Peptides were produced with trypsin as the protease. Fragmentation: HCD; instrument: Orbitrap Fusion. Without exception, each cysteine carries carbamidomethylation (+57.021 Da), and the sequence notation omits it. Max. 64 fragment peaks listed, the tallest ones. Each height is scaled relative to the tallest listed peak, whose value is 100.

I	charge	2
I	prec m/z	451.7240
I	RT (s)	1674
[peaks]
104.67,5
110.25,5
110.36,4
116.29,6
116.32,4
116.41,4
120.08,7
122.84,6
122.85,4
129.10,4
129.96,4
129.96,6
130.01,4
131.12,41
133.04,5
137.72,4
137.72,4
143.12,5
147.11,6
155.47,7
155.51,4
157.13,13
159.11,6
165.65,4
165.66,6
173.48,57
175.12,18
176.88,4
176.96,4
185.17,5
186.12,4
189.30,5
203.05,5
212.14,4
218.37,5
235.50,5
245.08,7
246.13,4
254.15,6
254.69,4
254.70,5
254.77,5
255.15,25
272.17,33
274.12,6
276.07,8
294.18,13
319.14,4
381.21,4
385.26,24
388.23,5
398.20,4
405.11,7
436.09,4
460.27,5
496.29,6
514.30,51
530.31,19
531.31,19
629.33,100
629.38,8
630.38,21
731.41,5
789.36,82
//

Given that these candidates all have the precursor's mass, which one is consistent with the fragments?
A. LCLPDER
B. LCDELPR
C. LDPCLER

B, LCDELPR. Matches (b and y ions) = 4 for A, 7 for B and 2 for C.

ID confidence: secure, 99%
Peak labels: 629.33 is y5; 789.36 is y6; 514.30 is y4; 272.17 is y2; 255.15 is y2-17; 385.26 is y3; 175.12 is y1; 276.07 is internal CD; 245.08 is internal DE; 405.11 is internal CDE; 274.12 is b2; 496.29 is y4-18; 133.04 is imm C(cam); 246.13 is a2